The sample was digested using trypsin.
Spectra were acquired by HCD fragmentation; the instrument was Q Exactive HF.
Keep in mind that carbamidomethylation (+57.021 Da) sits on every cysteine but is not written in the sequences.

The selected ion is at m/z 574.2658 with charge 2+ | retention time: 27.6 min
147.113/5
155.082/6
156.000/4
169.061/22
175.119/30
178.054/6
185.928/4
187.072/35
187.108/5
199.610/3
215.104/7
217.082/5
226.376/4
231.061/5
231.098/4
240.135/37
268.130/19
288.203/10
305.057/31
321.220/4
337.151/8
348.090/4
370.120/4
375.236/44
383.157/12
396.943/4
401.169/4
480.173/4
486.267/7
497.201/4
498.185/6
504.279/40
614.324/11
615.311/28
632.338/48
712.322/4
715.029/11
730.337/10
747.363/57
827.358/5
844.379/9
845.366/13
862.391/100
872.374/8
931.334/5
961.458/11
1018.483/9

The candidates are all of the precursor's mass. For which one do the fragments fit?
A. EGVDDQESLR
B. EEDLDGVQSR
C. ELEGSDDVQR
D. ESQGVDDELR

Candidate A, EGVDDQESLR. b and y ion matches: 11 for A, 2 for B, 3 for C and 4 for D.

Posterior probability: 99%
Assignments:
| m/z | ion |
|---|---|
| 862.39 | y(7) |
| 747.36 | y(6) |
| 632.34 | y(5) |
| 375.24 | y(3) |
| 504.28 | y(4) |
| 187.07 | b(2) |
| 175.12 | y(1) |
| 615.31 | y(5)-17 |
| 169.06 | b(2)-18 |
| 268.13 | b(3)-18 |
| 845.37 | y(7)-17 |
| 383.16 | b(4)-18 |
| 961.46 | y(8) |
| 614.32 | y(5)-18 |
| 288.20 | y(2) |
| 730.34 | y(6)-17 |
| 844.38 | y(7)-18 |
| 1018.48 | y(9) |
| 486.27 | y(4)-18 |
| 215.10 | internal-VD |
| 498.19 | b(5)-18 |
| 187.11 | internal-VD-28 |
| 217.08 | internal-ES |
| 231.06 | internal-DD |
| 401.17 | b(4) |